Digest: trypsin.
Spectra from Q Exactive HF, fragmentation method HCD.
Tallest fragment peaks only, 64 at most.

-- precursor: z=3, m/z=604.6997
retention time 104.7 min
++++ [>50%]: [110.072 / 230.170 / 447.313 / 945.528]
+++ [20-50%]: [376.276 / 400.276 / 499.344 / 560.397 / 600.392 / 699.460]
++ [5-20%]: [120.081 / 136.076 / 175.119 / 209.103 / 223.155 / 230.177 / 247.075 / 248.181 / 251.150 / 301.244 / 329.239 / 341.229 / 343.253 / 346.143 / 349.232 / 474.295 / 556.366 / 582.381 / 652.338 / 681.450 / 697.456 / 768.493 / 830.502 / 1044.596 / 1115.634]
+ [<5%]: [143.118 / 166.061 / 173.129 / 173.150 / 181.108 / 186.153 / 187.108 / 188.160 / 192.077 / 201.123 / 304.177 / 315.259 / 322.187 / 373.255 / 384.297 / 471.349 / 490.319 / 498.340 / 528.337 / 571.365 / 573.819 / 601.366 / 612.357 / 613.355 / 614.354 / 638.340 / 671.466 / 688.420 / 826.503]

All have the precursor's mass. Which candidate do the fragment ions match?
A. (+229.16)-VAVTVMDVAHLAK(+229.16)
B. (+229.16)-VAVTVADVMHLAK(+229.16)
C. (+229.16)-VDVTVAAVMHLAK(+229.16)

The answer is A. b and y ions with a match: 15 for A, 11 for B and 7 for C.

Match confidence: firm, 99%
Assignments: 110.07 is H immonium, 173.13 is int VT-CO, 181.11 is int AH-CO, 201.12 is int VT, 209.10 is int AH, 223.16 is int HL-CO, 230.17 is cleaved tag, 247.08 is int MD, 251.15 is int HL, 301.24 is a1, 322.19 is int AHL, 329.24 is b1, 346.14 is int VMD, 349.23 is y4^2, 376.28 is y1, 400.28 is b2, 447.31 is y2, 471.35 is a3, 499.34 is b3, 560.40 is y3, 582.38 is b4-H2O, 600.39 is b4, 671.47 is a5, 681.45 is b5-H2O, 697.46 is y4, 699.46 is b5, 768.49 is y5, 830.50 is b6, 945.53 is b7, 1044.60 is b8, 1115.63 is b9